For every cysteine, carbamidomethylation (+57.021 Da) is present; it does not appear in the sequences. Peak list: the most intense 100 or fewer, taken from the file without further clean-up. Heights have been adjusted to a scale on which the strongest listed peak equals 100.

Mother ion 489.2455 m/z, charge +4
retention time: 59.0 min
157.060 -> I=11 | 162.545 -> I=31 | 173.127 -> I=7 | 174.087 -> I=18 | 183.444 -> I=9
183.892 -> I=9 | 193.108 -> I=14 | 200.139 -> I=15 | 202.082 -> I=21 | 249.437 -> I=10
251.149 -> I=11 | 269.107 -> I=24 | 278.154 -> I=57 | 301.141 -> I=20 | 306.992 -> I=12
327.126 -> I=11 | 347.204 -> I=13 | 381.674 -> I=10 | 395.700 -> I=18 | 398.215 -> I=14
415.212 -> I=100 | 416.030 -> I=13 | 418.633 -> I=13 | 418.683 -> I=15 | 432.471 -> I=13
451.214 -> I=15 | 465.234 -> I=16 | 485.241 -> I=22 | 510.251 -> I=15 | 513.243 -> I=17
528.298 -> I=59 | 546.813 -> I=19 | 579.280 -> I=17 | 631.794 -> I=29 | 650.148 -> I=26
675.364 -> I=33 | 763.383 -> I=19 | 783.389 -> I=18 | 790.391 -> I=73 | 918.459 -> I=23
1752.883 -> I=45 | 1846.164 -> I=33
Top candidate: NSNLDKHNLQDFIHMK - 99%
PTMs: none
Formula: C84H132N26O26S
Calculated monoisotopic mass: 1952.9527 Da
Share of listed intensity explained: 60%
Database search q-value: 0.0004
Observed mass: 1952.953 Da
Explained peaks: y3 415.212, y6 790.391, y4 528.298, y2 278.154, y14 1752.883, y5 675.364, b11-NH3²⁺ 631.794, int HM 269.107, y7 918.459, b2 202.082, y12²⁺ 763.383, a2 174.087, y6²⁺ 395.700, int DFIH 513.243, b9-NH3²⁺ 510.251, y7-NH3²⁺ 451.214, int IH 251.149

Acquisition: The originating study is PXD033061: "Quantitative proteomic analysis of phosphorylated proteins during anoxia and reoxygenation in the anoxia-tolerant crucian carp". The sample comes from Carassius carassius. Sample conditions: material: brain; extract: phosphopeptides (TiO2 enrichment). Protein cleavage by trypsin. Acquisition was done on Q Exactive.